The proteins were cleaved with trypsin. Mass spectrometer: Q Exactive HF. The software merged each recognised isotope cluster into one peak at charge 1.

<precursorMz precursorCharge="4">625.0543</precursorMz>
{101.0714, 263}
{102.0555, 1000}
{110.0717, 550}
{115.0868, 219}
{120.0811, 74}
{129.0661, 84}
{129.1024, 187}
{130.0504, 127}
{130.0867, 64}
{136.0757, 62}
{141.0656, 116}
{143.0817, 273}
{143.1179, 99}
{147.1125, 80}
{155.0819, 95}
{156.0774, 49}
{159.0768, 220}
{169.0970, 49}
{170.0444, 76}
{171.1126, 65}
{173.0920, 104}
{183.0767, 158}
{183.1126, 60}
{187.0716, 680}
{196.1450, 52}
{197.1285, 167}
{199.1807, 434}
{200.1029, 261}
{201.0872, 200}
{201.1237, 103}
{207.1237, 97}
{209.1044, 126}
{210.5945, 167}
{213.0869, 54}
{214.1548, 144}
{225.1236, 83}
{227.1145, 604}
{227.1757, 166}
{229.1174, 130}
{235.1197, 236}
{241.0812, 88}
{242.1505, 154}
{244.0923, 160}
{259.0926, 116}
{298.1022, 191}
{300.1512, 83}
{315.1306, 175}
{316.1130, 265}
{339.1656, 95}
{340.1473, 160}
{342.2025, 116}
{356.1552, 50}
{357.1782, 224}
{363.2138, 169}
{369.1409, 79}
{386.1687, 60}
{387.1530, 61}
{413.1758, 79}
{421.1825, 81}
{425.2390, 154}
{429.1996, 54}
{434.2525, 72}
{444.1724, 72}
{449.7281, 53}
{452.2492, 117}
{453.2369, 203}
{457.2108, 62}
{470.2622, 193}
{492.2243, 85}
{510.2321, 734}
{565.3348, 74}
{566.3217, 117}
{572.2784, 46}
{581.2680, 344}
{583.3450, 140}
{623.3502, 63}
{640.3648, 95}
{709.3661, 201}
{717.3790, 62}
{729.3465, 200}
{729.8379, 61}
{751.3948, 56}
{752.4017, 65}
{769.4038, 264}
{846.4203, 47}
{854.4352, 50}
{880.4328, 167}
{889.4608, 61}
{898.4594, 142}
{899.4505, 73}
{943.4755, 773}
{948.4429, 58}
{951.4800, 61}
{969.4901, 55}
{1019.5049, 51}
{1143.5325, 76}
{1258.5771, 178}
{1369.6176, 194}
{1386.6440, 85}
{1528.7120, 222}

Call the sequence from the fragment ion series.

The precursor, m/z 625.0543 with charge state 4+, has neutral mass 2496.188 Da.

y ladder from the C-terminus, baseline water + proton = 19.018:
y2 227.1145: +208.0967 = perhaps A + H (order unknown)
y3 356.1552: +129.0407 = E
y4 413.1758: +57.0206 = G
y5 510.2321: +97.0563 = P
y6 581.2680: +71.0359 = A
y7 709.3661: +128.0981 = K
y8 846.4203: +137.0542 = H
y9 943.4755: +97.0552 = P
y? 1258.5771: +315.1016 = a gap, left open
y? 1386.6440: +128.0669 = Q
y? 1528.7120: +142.0680 = maybe A + A
Mass difference, last y ion to MH+: 968.48 = a gap, left open

b fragments, read from the N-terminus, starting with one proton (1.007):
b2 242.1505: +241.1432 = perhaps L/I + Q (order unknown)
b3 357.1782: +115.0277 = D
b4 470.2622: +113.0840 = L/I
b5 583.3450: +113.0828 = L/I
b6 640.3648: +57.0198 = G
b7 769.4038: +129.0390 = E
b8 898.4594: +129.0556 = E
b9 969.4901: +71.0307 = A

Sequence with mass gaps: [241.1432 Da]DLLGEEA[142.0680 Da]Q[315.1016 Da]PHKAPGE[208.0967 Da]. L is written for L/I.

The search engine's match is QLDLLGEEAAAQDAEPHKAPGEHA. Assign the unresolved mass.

241.1432 Da is QL, whose residues add up to 241.143.
142.0680 Da is AA, whose residues add up to 142.074.
315.1016 Da is DAE, whose residues add up to 315.107.
208.0967 Da is HA, whose residues add up to 208.096.
Whole peptide: calculated 2496.188 Da, measured 2496.188.

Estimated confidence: near certain
Labelled peaks: y2 at 227.1145, y3 at 356.1552, y4 at 413.1758, y5 at 510.2321, y6 at 581.2680, y7 at 709.3661, y8 at 846.4203, y9 at 943.4755, y11(2+) at 572.2784, y12 at 1258.5771, y13 at 1386.6440, y14(2+) at 729.3465, y15 at 1528.7120, b2 at 242.1505, b3 at 357.1782, b4 at 470.2622, b5 at 583.3450, b6 at 640.3648, b7 at 769.4038, b8 at 898.4594, b9 at 969.4901, y2-H2O at 209.1044, y5-H2O at 492.2243, y13-NH3 at 1369.6176, b2-NH3 at 225.1236, b3-H2O at 339.1656, b3-NH3 at 340.1473, b4-H2O at 452.2492, b4-NH3 at 453.2369, b5-H2O at 565.3348, b5-NH3 at 566.3217, b6-NH3 at 623.3502, b7-H2O at 751.3948, b8-H2O at 880.4328, b9-H2O at 951.4800, a1 at 101.0714, a2 at 214.1548, internal AA-CO at 115.0868, internal AA at 143.0817, internal LG-CO at 143.1179, internal PG at 155.0819, internal GE-CO at 159.0768, internal AP at 169.0970, internal LG at 171.1126, internal EA-CO at 173.0920, internal EA-H2O at 183.0767, internal GE at 187.0716, internal LL-CO at 199.1807, internal AQ at 200.1029, internal EA at 201.0872, internal LD-CO at 201.1237, internal PH-CO at 207.1237, internal LL at 227.1757, internal LD at 229.1174, internal PH at 235.1197, internal EE-H2O at 241.0812, internal QD at 244.0923, internal EE at 259.0926, internal GEE-H2O at 298.1022, internal AQD at 315.1306, internal GEE at 316.1130, internal LDL at 342.2025, internal PHK at 363.2138, internal AAQD at 386.1687, internal GEEA at 387.1530, internal PGEH at 421.1825, internal LGEE at 429.1996, internal PHKA at 434.2525, internal QDAE at 444.1724, immonium E at 102.0555, immonium H at 110.0717